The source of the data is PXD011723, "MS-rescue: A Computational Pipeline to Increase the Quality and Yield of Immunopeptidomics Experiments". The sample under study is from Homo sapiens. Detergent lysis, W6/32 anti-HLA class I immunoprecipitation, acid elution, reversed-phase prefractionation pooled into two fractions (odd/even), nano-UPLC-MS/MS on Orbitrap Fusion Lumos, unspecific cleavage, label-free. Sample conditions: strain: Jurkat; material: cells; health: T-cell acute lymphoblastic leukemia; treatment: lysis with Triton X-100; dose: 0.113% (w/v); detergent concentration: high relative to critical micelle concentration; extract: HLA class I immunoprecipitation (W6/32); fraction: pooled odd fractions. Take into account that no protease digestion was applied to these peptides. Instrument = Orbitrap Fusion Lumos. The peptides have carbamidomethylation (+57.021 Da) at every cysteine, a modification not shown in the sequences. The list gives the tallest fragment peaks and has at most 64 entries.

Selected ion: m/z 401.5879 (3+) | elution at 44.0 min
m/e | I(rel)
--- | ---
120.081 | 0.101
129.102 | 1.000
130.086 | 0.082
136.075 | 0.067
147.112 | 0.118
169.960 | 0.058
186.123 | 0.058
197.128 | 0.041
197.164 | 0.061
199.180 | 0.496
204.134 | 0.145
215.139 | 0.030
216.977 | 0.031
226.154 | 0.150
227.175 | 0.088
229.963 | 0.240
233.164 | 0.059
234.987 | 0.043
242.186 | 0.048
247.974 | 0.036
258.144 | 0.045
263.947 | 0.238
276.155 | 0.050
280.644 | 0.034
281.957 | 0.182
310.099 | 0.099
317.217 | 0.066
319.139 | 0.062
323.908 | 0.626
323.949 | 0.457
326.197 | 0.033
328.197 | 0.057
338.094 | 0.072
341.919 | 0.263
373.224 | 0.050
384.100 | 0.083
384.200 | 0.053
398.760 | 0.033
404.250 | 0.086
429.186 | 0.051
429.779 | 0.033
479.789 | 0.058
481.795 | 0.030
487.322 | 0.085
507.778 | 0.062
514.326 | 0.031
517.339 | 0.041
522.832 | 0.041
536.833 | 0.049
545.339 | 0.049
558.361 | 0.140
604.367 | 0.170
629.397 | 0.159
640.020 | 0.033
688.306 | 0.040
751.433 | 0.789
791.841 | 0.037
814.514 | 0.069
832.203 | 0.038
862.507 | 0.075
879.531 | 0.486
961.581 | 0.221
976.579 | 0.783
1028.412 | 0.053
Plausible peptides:
#1 LLPKFSLKEK (0.99)
Modifications: none
Monoisotopic mass: 1201.7434 Da
Precursor error: -1.3 ppm
Backbone bonds with an ion: 9 of 9
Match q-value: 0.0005
Protein match: Condensin-2 complex subunit D3 (NCAPD3, P42695)
Position in protein: 226-235
Organism: Homo sapiens
Neutral mass: 1201.742 Da
Residues whose order the peaks leave open: none
Peaks accounted for:
147.112	y1
276.155	y2
404.250	y3
517.339	y4
604.367	y5
751.433	y6
879.531	y7
976.579	y8
326.197	y8^3+
545.339	y9^2+
227.175	b2
129.102	y1-H2O
130.086	y1-NH3
258.144	y2-H2O
862.507	y7-NH3
479.789	y8-H2O^2+
536.833	y9-NH3^2+
199.180	a2
373.224	internal-PKF
120.081	imm(F)